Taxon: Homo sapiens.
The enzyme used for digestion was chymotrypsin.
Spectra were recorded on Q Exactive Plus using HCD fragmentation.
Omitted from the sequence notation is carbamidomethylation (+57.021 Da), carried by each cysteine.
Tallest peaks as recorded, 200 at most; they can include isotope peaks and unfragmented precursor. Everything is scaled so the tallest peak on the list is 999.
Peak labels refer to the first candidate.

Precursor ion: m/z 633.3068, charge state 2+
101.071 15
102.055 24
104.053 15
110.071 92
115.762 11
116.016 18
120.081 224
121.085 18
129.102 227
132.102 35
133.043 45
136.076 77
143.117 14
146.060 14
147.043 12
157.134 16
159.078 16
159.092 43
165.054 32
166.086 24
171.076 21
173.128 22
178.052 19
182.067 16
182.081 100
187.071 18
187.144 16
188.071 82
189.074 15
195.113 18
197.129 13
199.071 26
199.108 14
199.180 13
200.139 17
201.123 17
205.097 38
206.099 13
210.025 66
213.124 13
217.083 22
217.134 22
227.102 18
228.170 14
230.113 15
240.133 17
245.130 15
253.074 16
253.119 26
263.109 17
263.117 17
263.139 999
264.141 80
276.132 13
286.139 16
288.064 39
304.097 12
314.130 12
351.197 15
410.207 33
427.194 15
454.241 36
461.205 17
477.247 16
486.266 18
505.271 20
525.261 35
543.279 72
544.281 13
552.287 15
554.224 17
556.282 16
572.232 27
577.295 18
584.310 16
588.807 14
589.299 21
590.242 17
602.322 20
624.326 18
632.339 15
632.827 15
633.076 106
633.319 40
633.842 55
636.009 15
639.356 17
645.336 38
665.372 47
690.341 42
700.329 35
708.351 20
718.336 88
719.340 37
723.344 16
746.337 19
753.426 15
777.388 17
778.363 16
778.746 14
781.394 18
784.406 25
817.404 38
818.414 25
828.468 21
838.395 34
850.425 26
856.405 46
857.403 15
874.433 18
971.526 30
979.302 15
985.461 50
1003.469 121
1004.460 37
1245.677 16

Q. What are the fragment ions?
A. 166.09 (y1 +F), 263.14 (y2 +P), 410.21 (y3 +F), 187.07 (b2 +AD), 286.14 (b3 +V), 543.28 (b5 +KE), 856.41 (b8 +PES), 1003.47 (b9 +F), 245.13 (y2-H2O), 525.26 (b5-H2O), 838.40 (b8-H2O), 985.46 (b9-H2O), 159.08 (a2), 199.07 (internal ES-H2O), 199.11 (internal EP-CO), 217.08 (internal ES), 227.10 (internal EP), 228.17 (internal VK), 461.21 (internal PESF), 102.06 (imm. E), 120.08 (imm. F), 121.09 (imm. F 13C), 264.14 (y2 13C), 544.28 (b5 13C), 857.40 (b8 13C)

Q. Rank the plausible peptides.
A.
- ADVKEPESFPF (99%)

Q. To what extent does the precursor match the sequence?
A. Against the calculated m/z of 633.3061, the error is +1.2 ppm.

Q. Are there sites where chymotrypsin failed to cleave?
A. No missed cleavages.

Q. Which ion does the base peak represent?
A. Ion y2 is the peak at m/z 263.139: the last 2 residues (PF), charge 1+.